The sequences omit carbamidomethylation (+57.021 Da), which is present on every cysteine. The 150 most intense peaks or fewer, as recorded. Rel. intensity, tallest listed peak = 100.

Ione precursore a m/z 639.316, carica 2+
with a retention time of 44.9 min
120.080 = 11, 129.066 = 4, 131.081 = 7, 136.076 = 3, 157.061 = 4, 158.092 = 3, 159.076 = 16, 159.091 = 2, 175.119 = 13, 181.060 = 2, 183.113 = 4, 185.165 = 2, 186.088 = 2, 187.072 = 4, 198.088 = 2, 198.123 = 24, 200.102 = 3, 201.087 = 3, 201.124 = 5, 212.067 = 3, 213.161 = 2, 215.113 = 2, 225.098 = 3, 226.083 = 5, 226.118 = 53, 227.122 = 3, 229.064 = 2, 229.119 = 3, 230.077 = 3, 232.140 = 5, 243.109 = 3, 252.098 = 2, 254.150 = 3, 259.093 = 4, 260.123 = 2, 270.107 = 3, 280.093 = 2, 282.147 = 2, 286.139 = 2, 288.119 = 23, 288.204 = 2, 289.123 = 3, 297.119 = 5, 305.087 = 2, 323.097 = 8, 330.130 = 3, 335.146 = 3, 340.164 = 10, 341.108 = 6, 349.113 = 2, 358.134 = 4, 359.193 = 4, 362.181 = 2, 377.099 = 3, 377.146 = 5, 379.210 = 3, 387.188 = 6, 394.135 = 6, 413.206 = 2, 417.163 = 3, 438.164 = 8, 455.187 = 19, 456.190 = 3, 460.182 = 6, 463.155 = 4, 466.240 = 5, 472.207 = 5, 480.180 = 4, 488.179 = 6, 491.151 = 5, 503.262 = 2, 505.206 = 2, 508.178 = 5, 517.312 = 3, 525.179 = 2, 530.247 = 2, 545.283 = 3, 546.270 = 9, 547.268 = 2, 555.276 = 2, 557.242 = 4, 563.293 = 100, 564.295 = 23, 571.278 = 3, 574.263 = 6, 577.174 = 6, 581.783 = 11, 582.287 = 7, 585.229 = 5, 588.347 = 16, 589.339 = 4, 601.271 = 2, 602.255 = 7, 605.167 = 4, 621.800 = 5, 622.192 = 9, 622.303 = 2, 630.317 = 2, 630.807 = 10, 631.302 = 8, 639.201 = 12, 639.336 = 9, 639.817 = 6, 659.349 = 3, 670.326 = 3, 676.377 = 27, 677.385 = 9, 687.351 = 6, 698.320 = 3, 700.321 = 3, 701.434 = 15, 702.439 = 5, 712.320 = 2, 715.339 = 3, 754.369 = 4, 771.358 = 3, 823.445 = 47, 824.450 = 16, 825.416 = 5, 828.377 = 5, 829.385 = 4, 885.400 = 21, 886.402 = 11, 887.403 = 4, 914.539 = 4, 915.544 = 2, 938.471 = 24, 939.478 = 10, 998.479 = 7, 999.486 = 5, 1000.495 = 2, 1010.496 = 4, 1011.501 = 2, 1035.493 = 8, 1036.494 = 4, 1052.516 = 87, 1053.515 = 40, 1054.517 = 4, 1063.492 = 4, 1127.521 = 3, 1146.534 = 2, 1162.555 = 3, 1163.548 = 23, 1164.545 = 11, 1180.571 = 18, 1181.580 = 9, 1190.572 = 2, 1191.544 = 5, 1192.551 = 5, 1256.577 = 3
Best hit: PQNDFLPSFGR
Assignment confidence: near certain
Theoretical neutral mass: 1276.6200 Da | Cleavages seen: 10 of 10 | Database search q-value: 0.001 | From protein: Biotin carboxylase (lpg2664, Q5ZS55) | Species: Legionella pneumophila
Matched peaks:
Imm-F 120.080
y1-NH3 158.092
y1 175.119
a2 198.123
y2-NH3 215.113
b2 226.118
b2 isotope 227.122
int ND 230.077
y2 232.140
int QN 243.109
y5 2+ 282.147
b3 340.164
int QND 358.134
y3-NH3 362.181
int NDF 377.146
y3 379.210
b4-NH3 438.164
b4 455.187
b4 isotope 456.190
y4 466.240
int QNDF 505.206
y5-H2O 545.283
y5-NH3 546.270
y5 563.293
y5 isotope 564.295
a5 574.263
y10-H2O 2+ 581.783
y10-H2O 2+ isotope 582.287
b5-NH3 585.229
b5 602.255
parent-H2O 2+ 630.317
parent-NH3 2+ 630.807
y6-NH3 659.349
y6 676.377
y6 isotope 677.385
b6-NH3 698.320
b6 715.339
y7 823.445
y7 isotope 824.450
y8 938.471
y8 isotope 939.478
y9-NH3 1035.493
y9-NH3 isotope 1036.494
y9 1052.516
y9 isotope 1053.515
y9 2nd isotope 1054.517
y10-H2O 1162.555
y10-NH3 1163.548
y10-NH3 isotope 1164.545
y10 1180.571
y10 isotope 1181.580

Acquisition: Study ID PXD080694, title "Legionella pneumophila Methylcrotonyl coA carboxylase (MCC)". Species in the dataset: Legionella pneumophila subsp. pneumophila and Legionella pneumophila subsp. pneumophila str. Philadelphia 1. Endogenous methylcrotonyl-CoA carboxylase from Legionella pneumophila was purified by affinity chromatography and resolved by SDS-PAGE. Excised gel bands were analysed by mass spectrometry to confirm the protein components identified in the cryo-EM structure. Sample conditions: strain: Philadelphia 1 (ATCC 33152); extract: StrepXT affinity purification, SDS-PAGE gel band. Digestion enzyme: trypsin. Source instrument: Orbitrap Exploris 240.